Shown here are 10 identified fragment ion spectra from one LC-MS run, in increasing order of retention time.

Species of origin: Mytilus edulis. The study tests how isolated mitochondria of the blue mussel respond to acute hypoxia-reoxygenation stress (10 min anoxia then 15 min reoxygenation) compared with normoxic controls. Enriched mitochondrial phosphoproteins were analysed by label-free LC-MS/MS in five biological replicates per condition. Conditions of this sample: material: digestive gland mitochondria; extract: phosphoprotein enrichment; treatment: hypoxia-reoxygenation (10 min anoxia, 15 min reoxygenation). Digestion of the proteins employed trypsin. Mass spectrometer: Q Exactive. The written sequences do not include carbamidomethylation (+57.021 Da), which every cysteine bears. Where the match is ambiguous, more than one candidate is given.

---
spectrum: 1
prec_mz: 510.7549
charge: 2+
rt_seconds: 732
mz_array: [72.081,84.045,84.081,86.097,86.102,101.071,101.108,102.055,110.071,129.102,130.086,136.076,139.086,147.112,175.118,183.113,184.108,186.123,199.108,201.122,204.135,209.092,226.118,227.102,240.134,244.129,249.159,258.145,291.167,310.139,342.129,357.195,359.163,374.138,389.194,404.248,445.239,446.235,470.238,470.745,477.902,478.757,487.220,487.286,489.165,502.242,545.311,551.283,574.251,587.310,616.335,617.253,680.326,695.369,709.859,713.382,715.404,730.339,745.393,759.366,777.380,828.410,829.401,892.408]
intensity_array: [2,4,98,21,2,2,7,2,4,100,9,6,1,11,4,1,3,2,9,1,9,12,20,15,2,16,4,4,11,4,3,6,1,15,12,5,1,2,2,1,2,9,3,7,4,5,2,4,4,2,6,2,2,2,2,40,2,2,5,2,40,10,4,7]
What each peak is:
| m/z | ion |
|---|---|
| 129.102 | y1-H2O |
| 84.081 | imm. K-NH3 |
| 777.380 | y7 |
| 713.382 | y7-CH4SO |
| 86.097 | imm. L/I |
| 226.118 | b2-H2O |
| 244.129 | b2 |
| 374.138 | PEM[+15.9949] internal |
| 227.102 | b2-NH3 |
| 389.194 | y7++ |
| 147.112 | y1 |
| 291.167 | y3 |
| 828.410 | y8-CH4SO |
| 130.086 | y1-NH3 |
| 478.757 | p-CH4SO++ |
| 204.135 | y2 |
| 892.408 | y8 |
| 101.108 | a1 |
| 487.286 | y5-CH4SO |
| 357.195 | y7-CH4SO++ |
| 502.242 | p-NH3++ |
| 404.248 | y4 |
| 551.283 | y5 |
| 489.165 | DPEM[+15.9949] internal |
| 574.251 | PEM[+15.9949]IS internal |
| 258.145 | ISG internal |
| 84.045 | imm. E-H2O |
| 487.220 | PEM[+15.9949]I internal |
| 342.129 | DPE internal |
| 759.366 | y7-H2O |
| 240.134 | ISG-H2O internal |
| 186.123 | y2-H2O |
| 102.055 | imm. E |
| 680.326 | y6 |
| 730.339 | b6 |
| 617.253 | b5 |
Best hit: KDPEM[+15.9949]ISGK [0.99]
Precursor error: -0.5 ppm; Source protein: Mitochondrial pyruvate carrier-like protein,Mitochondrial pyruvate carrier 1,Probable mitochondrial pyruvate carrier 1 (MEDL_38706, A0A8S3T180)

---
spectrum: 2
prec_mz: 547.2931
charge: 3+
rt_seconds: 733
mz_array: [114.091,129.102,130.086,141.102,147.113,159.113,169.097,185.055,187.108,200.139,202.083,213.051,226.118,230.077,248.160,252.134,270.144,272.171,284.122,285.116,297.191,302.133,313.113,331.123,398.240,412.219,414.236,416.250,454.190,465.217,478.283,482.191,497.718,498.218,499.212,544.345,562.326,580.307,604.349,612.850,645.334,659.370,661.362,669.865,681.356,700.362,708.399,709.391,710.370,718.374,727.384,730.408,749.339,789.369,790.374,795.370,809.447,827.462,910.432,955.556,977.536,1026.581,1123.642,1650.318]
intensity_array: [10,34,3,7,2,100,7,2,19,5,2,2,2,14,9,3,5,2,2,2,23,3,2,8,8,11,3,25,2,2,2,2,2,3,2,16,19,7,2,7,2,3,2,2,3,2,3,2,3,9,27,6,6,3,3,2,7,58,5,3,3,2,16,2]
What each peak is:
| m/z | ion |
|---|---|
| 159.113 | a2 |
| 827.462 | y8 |
| 129.102 | y1-H2O |
| 727.384 | y14++ |
| 416.250 | y4 |
| 297.191 | PAK internal |
| 562.326 | y11++ |
| 187.108 | b2 |
| 544.345 | y5 |
| 1123.642 | y11 |
| 230.077 | DN internal |
| 412.219 | KPAD internal |
| 718.374 | y14-H2O++ |
| 248.160 | y2 |
| 331.123 | DNT internal |
| 398.240 | y4-H2O |
| 809.447 | y8-H2O |
| 580.307 | PAKPAD internal |
| 612.850 | y12++ |
| 169.097 | b2-H2O |
| 730.408 | y7 |
| 200.139 | AK internal |
| 270.144 | TPA internal |
| 955.556 | y9 |
| 659.370 | y6 |
| 414.236 | y8++ |
| 130.086 | y1-NH3 |
| 302.133 | b3 |
| 252.134 | TPA-H2O internal |
| 669.865 | y13++ |
| 284.122 | b3-H2O |
| 661.362 | y13-NH3++ |
| 478.283 | y9++ |
| 147.113 | y1 |
| 202.083 | DN-CO internal |
| 499.212 | b5-H2O |
| 313.113 | DNT-H2O internal |
Best hit: SVDNTPAKPADKPATK [0.99]
Precursor error: -0.1 ppm; Source protein: LRRC16 (MEDL_34273, A0A8S3SGV3)

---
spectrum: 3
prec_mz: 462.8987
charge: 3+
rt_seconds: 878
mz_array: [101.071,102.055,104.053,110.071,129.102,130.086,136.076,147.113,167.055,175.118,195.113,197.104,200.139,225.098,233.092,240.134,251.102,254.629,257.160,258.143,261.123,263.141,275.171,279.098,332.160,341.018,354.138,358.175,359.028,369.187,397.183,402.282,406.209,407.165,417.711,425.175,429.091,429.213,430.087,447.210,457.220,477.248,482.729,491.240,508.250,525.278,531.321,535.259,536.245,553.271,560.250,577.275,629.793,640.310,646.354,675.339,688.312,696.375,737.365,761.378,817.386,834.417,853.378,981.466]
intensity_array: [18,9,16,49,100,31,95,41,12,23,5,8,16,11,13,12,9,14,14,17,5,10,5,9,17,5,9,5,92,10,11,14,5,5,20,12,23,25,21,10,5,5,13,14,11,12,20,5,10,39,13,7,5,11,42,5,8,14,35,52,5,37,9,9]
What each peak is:
| m/z | ion |
|---|---|
| 129.102 | y1-H2O |
| 136.076 | imm. Y |
| 110.071 | imm. H |
| 147.113 | y1 |
| 553.271 | b5 |
| 834.417 | y7 |
| 737.365 | y6 |
| 130.086 | y1-NH3 |
| 429.213 | PPYA internal |
| 417.711 | y7++ |
| 101.071 | imm. Q |
| 258.143 | y2-NH3 |
| 332.160 | PYA internal |
| 200.139 | b2 |
| 104.053 | imm. M |
| 257.160 | y2-H2O |
| 491.240 | b9++ |
| 560.250 | PPYAM internal |
| 482.729 | b9-NH3++ |
| 425.175 | AESH internal |
| 525.278 | a5 |
| 225.098 | SH internal |
| 640.310 | y5 |
| 369.187 | y6++ |
| 536.245 | b5-NH3 |
| 447.210 | b8-NH3++ |
| 354.138 | ESH internal |
| 981.466 | b9 |
| 102.055 | imm. E |
| 688.312 | PPYAMQ internal |
| 197.104 | SH-CO internal |
| 195.113 | PP internal |
| 629.793 | y11++ |
| 358.175 | PPY internal |
| 457.220 | p-NH3+++ |
| 406.209 | y3 |
| 817.386 | y7-NH3 |
| 477.248 | y4 |
| 275.171 | y2 |
| 535.259 | b5-H2O |
| 261.123 | PY internal |
Best hit: KAESHPPYAMQK [0.99]
Precursor error: -1.4 ppm; Source protein: GHITM (MEDL_16602, A0A8S3R597)
Likely interfering peptide: YDDEVKR, charge 2, m/z 462.72; its peaks: y1 175.118, b2 279.098, y3 402.282, y4 531.321, y5 646.354, y6 761.378

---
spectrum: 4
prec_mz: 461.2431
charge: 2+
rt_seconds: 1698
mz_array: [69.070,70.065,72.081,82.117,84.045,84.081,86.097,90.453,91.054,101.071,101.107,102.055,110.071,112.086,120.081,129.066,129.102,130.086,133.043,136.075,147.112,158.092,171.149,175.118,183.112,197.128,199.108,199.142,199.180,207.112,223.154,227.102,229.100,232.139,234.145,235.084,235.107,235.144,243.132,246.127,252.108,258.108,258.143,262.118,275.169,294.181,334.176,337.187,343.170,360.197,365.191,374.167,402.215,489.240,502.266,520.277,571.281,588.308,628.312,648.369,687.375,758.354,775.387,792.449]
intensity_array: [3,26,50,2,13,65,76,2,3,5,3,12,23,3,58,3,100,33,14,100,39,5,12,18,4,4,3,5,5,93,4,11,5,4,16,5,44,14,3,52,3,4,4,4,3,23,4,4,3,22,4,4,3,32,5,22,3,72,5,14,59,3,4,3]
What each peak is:
| m/z | ion |
|---|---|
| 136.075 | imm. Y |
| 207.112 | a2 |
| 588.308 | y5 |
| 687.375 | y6 |
| 72.081 | imm. V |
| 235.107 | b2 |
| 489.240 | y4 |
| 360.197 | y3 |
| 175.118 | y1 |
| 84.045 | imm. E-H2O |
| 171.149 | VV-CO internal |
| 102.055 | imm. E |
| 158.092 | y1-NH3 |
| 199.142 | VV internal |
| 101.071 | imm. Q |
| 232.139 | y2 |
| 334.176 | b3 |
| 258.108 | EQ internal |
| 112.086 | imm. R-NH3 |
| 343.170 | y3-NH3 |
| 571.281 | y5-NH3 |
Best hit: AYVVEQGR [0.99]
Precursor error: +0.1 ppm

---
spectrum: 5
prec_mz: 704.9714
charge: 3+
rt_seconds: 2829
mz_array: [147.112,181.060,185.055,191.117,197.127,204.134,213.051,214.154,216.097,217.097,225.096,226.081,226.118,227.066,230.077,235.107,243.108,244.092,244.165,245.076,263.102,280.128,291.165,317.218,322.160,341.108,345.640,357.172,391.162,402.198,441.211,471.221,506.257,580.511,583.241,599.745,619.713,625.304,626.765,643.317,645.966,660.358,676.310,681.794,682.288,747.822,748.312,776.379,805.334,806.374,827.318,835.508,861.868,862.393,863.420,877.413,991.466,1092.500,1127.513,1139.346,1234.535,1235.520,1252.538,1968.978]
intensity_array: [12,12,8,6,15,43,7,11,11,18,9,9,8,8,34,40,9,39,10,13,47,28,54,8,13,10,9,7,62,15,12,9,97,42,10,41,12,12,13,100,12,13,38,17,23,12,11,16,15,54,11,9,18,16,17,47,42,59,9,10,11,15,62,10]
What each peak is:
| m/z | ion |
|---|---|
| 643.317 | y6 |
| 506.257 | y5 |
| 1252.538 | y11 |
| 391.162 | b3 |
| 1092.500 | y10 |
| 291.165 | y3 |
| 806.374 | y7 |
| 877.413 | y8 |
| 263.102 | b2 |
| 204.134 | y2 |
| 991.466 | y9 |
| 235.107 | a2 |
| 244.092 | DQ internal |
| 230.077 | DN internal |
| 682.288 | y12-NH3++ |
| 861.868 | y15++ |
| 681.794 | y12-H2O++ |
| 402.198 | y4-NH3 |
| 805.334 | y14++ |
| 1235.520 | y11-NH3 |
| 626.765 | y11++ |
| 322.160 | y6++ |
| 747.822 | y13++ |
| 147.112 | y1 |
| 625.304 | y6-H2O |
| 1234.535 | y11-H2O |
| 216.097 | TN internal |
| 225.096 | HS internal |
| 471.221 | QIDN internal |
| 243.108 | NQ internal |
| 357.172 | DQI internal |
Best hit: FDQIDNQCTNAYHSQSGK [0.99]
Precursor error: -2.0 ppm

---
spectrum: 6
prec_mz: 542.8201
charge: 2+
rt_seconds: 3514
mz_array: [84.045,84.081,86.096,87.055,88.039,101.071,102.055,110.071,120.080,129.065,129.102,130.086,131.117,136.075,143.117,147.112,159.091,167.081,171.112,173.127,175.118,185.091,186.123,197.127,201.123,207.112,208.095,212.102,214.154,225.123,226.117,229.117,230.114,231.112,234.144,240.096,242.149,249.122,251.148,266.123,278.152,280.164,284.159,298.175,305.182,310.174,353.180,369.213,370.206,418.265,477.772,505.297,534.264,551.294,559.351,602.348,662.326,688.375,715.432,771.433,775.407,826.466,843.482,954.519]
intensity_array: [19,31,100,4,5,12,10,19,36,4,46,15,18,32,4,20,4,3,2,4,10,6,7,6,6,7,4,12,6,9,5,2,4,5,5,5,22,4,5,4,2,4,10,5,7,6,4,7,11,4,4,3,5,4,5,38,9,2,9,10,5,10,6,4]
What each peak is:
| m/z | ion |
|---|---|
| 86.096 | imm. L/I |
| 129.102 | y1-H2O |
| 602.348 | y6 |
| 84.081 | imm. K-NH3 |
| 242.149 | b2 |
| 147.112 | y1 |
| 84.045 | imm. Q-NH3 |
| 130.086 | y1-NH3 |
| 101.071 | imm. Q |
| 370.206 | b3 |
| 826.466 | y8-NH3 |
| 715.432 | y7 |
| 225.123 | b2-NH3 |
| 305.182 | y3 |
| 369.213 | PSIA internal |
| 843.482 | y8 |
| 214.154 | a2 |
| 298.175 | IPS internal |
| 234.144 | y2 |
| 954.519 | y9-NH3 |
| 418.265 | y4 |
| 353.180 | b3-NH3 |
| 280.164 | IPS-H2O internal |
| 505.297 | y5 |
Best hit: LQQIPSIASK [0.99]
Precursor error: -2.9 ppm; Source protein: Large ribosomal subunit protein mL39 (MEDL_63005, A0A8S3V1X5)

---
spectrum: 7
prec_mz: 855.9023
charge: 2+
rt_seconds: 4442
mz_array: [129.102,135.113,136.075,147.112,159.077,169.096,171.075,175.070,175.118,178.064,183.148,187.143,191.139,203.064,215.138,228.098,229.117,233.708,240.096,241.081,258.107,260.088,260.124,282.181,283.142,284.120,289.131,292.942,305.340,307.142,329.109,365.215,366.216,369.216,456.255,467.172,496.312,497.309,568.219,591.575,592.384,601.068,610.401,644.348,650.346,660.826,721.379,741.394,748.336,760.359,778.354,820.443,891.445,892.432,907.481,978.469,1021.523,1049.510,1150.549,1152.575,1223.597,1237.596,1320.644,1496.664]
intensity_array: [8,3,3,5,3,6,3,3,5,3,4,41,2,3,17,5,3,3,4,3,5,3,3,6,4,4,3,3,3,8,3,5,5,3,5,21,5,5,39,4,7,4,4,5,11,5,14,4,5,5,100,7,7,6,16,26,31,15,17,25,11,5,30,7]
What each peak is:
| m/z | ion |
|---|---|
| 778.354 | y6 |
| 187.143 | a2 |
| 568.219 | y4 |
| 978.469 | y8 |
| 467.172 | y3 |
| 215.138 | b2 |
| 1150.549 | y10 |
| 1049.510 | y9 |
| 129.102 | y1-H2O |
| 307.142 | y2 |
| 891.445 | y7 |
| 1496.664 | y14 |
| 147.112 | y1 |
| 1237.596 | y11 |
| 289.131 | y2-H2O |
| 260.088 | SDG internal |
| 260.124 | STA internal |
| 203.064 | SD internal |
| 175.070 | SD-CO internal |
| 159.077 | AS internal |
Best hit: TLSDGSTASLPITCCK [0.99]
Precursor error: -3.7 ppm; Source protein: Tetraspanin (MEDL_37698, A0A8S3SXV7)

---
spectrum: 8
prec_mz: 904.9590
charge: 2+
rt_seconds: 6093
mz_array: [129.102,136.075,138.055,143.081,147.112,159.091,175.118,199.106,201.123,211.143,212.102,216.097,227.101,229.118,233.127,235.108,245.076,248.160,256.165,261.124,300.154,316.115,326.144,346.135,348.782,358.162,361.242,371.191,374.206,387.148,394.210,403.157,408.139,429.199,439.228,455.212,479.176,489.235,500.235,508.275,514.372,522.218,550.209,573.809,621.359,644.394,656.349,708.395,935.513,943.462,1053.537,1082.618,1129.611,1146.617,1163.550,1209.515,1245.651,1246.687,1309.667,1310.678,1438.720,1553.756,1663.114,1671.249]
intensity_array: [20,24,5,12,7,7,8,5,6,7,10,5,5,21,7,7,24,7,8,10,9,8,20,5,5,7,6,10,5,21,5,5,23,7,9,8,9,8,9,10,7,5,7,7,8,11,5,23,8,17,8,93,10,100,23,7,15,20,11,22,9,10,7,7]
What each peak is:
| m/z | ion |
|---|---|
| 1146.617 | y10 |
| 1082.618 | y10-CH4SO |
| 136.075 | imm. Y |
| 708.395 | y6 |
| 408.139 | DEY internal |
| 129.102 | y1-H2O |
| 326.144 | PNN internal |
| 143.081 | b2 |
| 1309.667 | y11 |
| 644.394 | y6-CH4SO |
| 1553.756 | y13 |
| 508.275 | y4 |
| 371.191 | b4 |
| 500.235 | b5 |
| 300.154 | ALD internal |
| 1438.720 | y12 |
| 439.228 | PNNL internal |
| 935.513 | y8 |
| 621.359 | y5 |
| 256.165 | b3 |
| 248.160 | y2 |
| 147.112 | y1 |
| 358.162 | LDE internal |
| 573.809 | y10++ |
| 429.199 | ALDE internal |
| 361.242 | y3 |
Best hit: AALDEYPNNLSLM[+15.9949]LTK [0.99]
Precursor error: +0.5 ppm; Source protein: TTC7 (MEDL_64937, A0A8S3VAK3)

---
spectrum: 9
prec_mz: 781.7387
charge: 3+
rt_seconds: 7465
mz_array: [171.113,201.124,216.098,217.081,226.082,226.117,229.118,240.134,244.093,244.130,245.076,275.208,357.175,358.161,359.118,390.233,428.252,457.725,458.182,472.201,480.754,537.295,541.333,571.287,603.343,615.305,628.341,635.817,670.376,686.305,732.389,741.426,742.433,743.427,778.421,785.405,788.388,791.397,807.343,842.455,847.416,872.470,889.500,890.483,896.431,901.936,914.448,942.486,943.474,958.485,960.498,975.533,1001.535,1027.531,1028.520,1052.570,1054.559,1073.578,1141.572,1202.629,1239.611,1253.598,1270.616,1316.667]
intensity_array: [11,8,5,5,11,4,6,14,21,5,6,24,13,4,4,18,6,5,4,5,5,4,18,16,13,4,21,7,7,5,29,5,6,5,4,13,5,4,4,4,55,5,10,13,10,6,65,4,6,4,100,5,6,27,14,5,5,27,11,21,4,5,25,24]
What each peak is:
| m/z | ion |
|---|---|
| 960.498 | y8 |
| 914.448 | b8 |
| 847.416 | y7 |
| 732.389 | y6 |
| 1027.531 | b9 |
| 1073.578 | y9 |
| 1270.616 | b11 |
| 275.208 | y2 |
| 1316.667 | y11 |
| 1202.629 | y10 |
| 244.093 | NE internal |
| 541.333 | b5 |
| 390.233 | y3 |
| 571.287 | b10++ |
| 785.405 | b7 |
| 357.175 | EIN internal |
| 603.343 | y5 |
| 1141.572 | b10 |
| 226.082 | NE-H2O internal |
| 171.113 | b2 |
| 896.431 | b8-H2O |
| 201.124 | LD-CO internal |
| 670.376 | b6 |
| 635.817 | b11++ |
| 943.474 | y8-NH3 |
| 229.118 | LD internal |
| 245.076 | ED internal |
| 428.252 | b4 |
| 901.936 | y15++ |
| 217.081 | ED-CO internal |
| 472.201 | DEIN internal |
| 216.098 | NE-CO internal |
| 244.130 | DK internal |
| 1253.598 | b11-NH3 |
| 457.725 | b8++ |
| 480.754 | y8++ |
| 958.485 | y16++ |
| 942.486 | y8-H2O |
| 358.161 | IED internal |
| 537.295 | y9++ |
| 359.118 | DEN internal |
Best hit: VAEKIEDEINEILDENVDKK [0.99]
Precursor error: +3.8 ppm

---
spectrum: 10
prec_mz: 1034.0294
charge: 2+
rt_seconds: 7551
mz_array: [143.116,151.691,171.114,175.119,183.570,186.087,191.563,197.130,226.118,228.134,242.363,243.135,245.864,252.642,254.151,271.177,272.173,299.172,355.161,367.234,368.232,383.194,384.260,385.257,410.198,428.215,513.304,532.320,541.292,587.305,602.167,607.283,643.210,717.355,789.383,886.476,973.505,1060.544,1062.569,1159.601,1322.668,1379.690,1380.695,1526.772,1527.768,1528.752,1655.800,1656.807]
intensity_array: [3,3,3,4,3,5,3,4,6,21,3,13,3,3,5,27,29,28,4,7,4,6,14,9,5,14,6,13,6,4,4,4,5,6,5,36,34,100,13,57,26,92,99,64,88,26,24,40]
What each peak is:
| m/z | ion |
|---|---|
| 1060.544 | y9 |
| 1380.695 | y12 iso1 |
| 1379.690 | y12 |
| 1527.768 | y13 iso1 |
| 1526.772 | y13 |
| 1159.601 | y10 |
| 1656.807 | y14 iso1 |
| 886.476 | y7 |
| 973.505 | y8 |
| 272.173 | y2 |
| 299.172 | b4 |
| 271.177 | a4 |
| 1322.668 | y11 |
| 1655.800 | y14 |
| 228.134 | b3 |
| 532.320 | y4 |
| 243.135 | LE internal |
| 385.257 | y3 |
| 226.118 | PQ internal |
| 513.304 | a6 |
| 541.292 | b6 |
| 186.087 | GGA internal |
| 355.161 | PQE internal |
| 175.119 | y1 |
| 368.232 | y3-NH3 |
| 171.114 | b2 |
| 143.116 | a2 |
Best hit: LGGALEFGYVSSPQEFIPR [0.99]
Precursor error: -1.5 ppm; Source protein: Vitellogenin (MEDL_8662, A0A8S3QDI8)